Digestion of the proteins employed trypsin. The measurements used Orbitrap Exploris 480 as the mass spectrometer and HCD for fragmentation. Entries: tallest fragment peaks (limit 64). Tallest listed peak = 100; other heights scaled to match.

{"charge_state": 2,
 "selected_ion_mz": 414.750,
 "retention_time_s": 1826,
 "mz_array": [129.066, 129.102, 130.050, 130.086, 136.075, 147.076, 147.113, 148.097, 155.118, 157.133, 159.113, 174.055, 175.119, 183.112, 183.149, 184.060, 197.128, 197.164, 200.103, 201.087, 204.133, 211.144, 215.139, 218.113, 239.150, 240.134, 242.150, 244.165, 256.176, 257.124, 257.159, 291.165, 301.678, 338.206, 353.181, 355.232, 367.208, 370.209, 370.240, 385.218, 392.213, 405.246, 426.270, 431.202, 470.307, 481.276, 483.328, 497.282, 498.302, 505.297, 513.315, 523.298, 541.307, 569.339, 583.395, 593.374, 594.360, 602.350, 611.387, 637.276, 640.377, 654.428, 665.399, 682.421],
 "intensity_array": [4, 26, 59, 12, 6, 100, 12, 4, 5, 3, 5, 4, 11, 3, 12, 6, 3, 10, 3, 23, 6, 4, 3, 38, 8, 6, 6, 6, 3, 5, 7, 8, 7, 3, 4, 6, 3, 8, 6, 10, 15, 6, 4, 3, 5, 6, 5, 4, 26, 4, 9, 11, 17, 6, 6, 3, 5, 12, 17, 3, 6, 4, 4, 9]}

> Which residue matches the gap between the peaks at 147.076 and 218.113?
gap=71.037; residue=alanine (A); residue mass=71.037

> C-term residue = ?
Residue: glutamine (Q).

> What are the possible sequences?
KQQLLAQ
Confidence: 0.98
Other candidates: none in contention

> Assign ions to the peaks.
147.076 y1 +Q, 218.113 y2 +A, 257.159 b2 +KQ, 385.218 b3 +Q, 498.302 b4 +L, 611.387 b5 +L, 682.421 b6 +A, 129.066 y1-18, 130.050 y1-17, 200.103 y2-18, 201.087 y2-17, 426.270 y4-18, 239.150 b2-18, 240.134 b2-17, 367.208 b3-18, 481.276 b4-17, 593.374 b5-18, 594.360 b5-17, 665.399 b6-17, 470.307 a4, 583.395 a5, 654.428 a6, 242.150 internal-QL, 257.124 internal-QQ, 355.232 internal-QLL, 370.209 internal-QQL

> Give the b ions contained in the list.
b2, b3, b4, b5 and b6.

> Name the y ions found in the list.
y1 and y2.